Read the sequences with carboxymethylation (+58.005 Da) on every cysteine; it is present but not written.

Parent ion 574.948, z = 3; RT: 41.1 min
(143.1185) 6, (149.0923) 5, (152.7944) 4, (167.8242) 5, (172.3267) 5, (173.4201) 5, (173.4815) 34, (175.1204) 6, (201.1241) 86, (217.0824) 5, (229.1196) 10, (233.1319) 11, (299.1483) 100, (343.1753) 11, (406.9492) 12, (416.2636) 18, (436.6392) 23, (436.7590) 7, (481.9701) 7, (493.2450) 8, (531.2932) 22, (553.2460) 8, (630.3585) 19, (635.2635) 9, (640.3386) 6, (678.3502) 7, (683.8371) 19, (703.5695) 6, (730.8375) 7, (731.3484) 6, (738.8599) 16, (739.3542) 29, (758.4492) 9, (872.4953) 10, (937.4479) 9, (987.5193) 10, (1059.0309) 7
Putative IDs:
* DIQSEYDNKVDQLR	99%
Modifications: none
Formula: C72H115N21O28
Calculated monoisotopic mass: 1721.8220 Da
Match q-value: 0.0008
Taxon: Mytilus edulis
Peak assignments:
(143.1185) 6 = ?, (149.0923) 5 = ?, (152.7944) 4 = ?, (167.8242) 5 = ?, (172.3267) 5 = ?, (173.4201) 5 = ?, (173.4815) 34 = ?, (175.1204) 6 = y(1), (201.1241) 86 = a(2), (217.0824) 5 = internal-SE, (229.1196) 10 = b(2), (233.1319) 11 = ?, (299.1483) 100 = ?, (343.1753) 11 = ?, (406.9492) 12 = ?, (416.2636) 18 = y(3), (436.6392) 23 = ?, (436.7590) 7 = y(7)(2+), (481.9701) 7 = ?, (493.2450) 8 = ?, (531.2932) 22 = y(4), (553.2460) 8 = ?, (630.3585) 19 = y(5), (635.2635) 9 = ?, (640.3386) 6 = ?, (678.3502) 7 = ?, (683.8371) 19 = y(11)(2+), (703.5695) 6 = ?, (730.8375) 7 = ?, (731.3484) 6 = ?, (738.8599) 16 = y(12)-18(2+), (739.3542) 29 = y(12)-17(2+), (758.4492) 9 = y(6), (872.4953) 10 = y(7), (937.4479) 9 = ?, (987.5193) 10 = y(8), (1059.0309) 7 = ?

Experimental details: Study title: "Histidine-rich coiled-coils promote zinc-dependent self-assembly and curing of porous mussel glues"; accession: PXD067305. The sample under study is from Mytilus edulis. Peptides were generated by digestion with trypsin. The mass spectrometer was Orbitrap Fusion.